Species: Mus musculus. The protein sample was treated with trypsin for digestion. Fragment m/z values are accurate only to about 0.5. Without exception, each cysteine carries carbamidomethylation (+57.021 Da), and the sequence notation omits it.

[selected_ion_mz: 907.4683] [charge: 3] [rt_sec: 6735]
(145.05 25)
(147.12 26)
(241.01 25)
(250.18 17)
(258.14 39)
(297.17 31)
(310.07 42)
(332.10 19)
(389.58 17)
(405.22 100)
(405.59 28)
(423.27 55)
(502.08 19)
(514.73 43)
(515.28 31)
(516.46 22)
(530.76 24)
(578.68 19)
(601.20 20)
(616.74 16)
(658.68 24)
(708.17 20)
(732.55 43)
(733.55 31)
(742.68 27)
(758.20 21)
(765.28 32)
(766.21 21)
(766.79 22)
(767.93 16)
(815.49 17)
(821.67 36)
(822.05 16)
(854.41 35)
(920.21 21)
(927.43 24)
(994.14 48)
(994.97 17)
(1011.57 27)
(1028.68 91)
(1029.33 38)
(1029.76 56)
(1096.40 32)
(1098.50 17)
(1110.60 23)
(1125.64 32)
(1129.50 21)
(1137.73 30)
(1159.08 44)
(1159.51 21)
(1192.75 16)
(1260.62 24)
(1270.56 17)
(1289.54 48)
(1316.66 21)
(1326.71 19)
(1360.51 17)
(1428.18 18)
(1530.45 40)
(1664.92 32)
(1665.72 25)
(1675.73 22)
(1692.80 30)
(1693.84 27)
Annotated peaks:
* 147.12 = y1 +K
* 310.07 = y2 +Y
* 423.27 = y3 +L
* 732.55 = y6 +PVL
* 1028.68 = y9 +PAK
* 1159.08 = y20^2+
* 822.05 = y21^3+ +F
* 854.41 = y22^3+ +P
* 258.14 = b2 +CP
* 405.22 = b3 +F
* 1096.40 = b9
* 1316.66 = b11 +GY
* 765.28 = b13^2+ +VN
* 1692.80 = b14 +Y
* 1675.73 = b14-NH3
* 708.17 = y18^3+ or b12^2+
* 766.79 = b20^3+ or y20-H2O^3+
* 1693.84 = b14 iso1
Likeliest peptide: CPFPPRPEN[Deamidated]GYVNYPAKPVLLYK [good]
Formula: C129H190N30O33S
Calculated monoisotopic mass: 2719.3832 Da
Precursor error: -0.1 ppm
Share of listed intensity explained: 37%
Bonds covered: 11 of 22
Precursor neutral mass: 2719.383 Da